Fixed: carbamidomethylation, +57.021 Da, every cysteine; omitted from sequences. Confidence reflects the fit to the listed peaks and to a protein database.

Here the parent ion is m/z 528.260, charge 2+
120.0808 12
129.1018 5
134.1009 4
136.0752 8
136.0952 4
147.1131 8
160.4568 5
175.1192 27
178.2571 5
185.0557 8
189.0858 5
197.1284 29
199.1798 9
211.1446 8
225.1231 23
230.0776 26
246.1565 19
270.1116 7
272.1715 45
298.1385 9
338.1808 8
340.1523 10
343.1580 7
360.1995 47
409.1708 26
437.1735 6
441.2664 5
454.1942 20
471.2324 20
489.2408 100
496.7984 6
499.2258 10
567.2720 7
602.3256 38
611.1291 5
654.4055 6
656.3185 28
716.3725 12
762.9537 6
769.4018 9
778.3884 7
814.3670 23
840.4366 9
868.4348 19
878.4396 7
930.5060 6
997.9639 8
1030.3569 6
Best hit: [-17.0265]-QLDNLENAR (99%)
Modifications: cyclisation to pyroglutamate on the N-terminus | Molecular formula: C43H70N14O17 | Share of listed intensity explained: 56% | Bonds covered: 7 of 8 | Order taken from the database: Q1-L2
Assignments: 175.1192 y1, 246.1565 y2, 360.1995 y3, 489.2408 y4, 602.3256 y5, 716.3725 y6, 225.1231 b2, 340.1523 b3, 454.1942 b4, 567.2720 b5, 471.2324 y4-H2O, 814.3670 y7-NH3, 437.1735 b4-NH3, 197.1284 a2, 230.0776 internal DN

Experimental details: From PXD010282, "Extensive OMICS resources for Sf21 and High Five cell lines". Organisms in this study: Spodoptera frugiperda and Trichoplusia ni. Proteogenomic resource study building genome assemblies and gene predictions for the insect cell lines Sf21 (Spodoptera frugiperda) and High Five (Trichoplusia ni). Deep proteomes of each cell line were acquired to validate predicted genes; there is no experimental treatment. Experimental condition: strain: High Five; material: cells; extract: tryptic peptides, high pH reversed-phase prefractionated; method: MaxQuant Andromeda peak list, HCD FTMS. Digestion enzyme: trypsin. These are deconvoluted peaks, so an ion of higher charge, the precursor included, can appear at its 1+ m/z.